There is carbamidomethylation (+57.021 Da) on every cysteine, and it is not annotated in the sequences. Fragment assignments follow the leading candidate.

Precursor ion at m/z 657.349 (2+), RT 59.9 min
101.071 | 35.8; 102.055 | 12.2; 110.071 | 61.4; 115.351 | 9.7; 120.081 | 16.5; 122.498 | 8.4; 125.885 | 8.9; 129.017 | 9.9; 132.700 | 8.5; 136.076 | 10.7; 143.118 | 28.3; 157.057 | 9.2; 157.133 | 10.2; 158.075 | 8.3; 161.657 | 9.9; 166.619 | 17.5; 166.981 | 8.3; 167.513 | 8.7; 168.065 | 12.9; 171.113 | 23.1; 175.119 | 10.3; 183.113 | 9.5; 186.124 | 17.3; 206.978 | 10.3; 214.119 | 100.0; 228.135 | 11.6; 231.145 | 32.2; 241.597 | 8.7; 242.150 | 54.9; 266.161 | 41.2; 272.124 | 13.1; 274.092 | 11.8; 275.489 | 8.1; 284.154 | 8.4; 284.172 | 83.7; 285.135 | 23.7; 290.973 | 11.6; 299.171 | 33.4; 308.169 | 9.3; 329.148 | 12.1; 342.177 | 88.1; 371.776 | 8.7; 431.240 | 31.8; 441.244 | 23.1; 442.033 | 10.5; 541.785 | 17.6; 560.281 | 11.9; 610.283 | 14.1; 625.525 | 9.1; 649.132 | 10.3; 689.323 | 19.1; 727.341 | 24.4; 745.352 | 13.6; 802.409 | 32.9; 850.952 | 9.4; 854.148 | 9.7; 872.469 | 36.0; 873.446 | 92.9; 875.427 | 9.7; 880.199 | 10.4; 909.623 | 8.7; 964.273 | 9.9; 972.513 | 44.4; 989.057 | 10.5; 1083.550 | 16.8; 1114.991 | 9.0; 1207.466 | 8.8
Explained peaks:
- imm Q, 101.071
- imm E, 102.055
- imm H, 110.071
- imm F, 120.081
- internal-VA-CO, 143.118
- internal-VA, 171.113
- a2, 186.124
- b2, 214.119
- internal-QV, 228.135
- internal-LQ, 242.150
- y2-H2O, 266.161
- y2, 284.172
- internal-FH, 285.135
- internal-QVA, 299.171
- b3, 342.177
- y3, 431.240
- b4, 441.244
- y9-H2O 2+, 541.785
- y4, 560.281
- y5, 689.323
- y6, 802.409
- y7, 873.446
- y8, 972.513
- y9-NH3, 1083.550
Top candidate: [Carbamyl]-GLQVALEEFHK (99%)
Mods: carbamylation on the N-terminus; Elemental formula: C59H92N16O18; Matched intensity: 65%; Source protein: Retinoic acid receptor responder protein 2 (RARRES2, Q99969); Location: 29-39; Taxon: Homo sapiens; Observed mass: 1312.683 Da

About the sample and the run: The sample was obtained from Homo sapiens. The sample: clinical group: histologically normal; time: adult; material: lung; extract: basic reversed-phase peptide fractionation; method: basic reversed-phase fractionation, LTQ Orbitrap Velos; fraction: 23. Digested with trypsin. Fragmentation | HCD.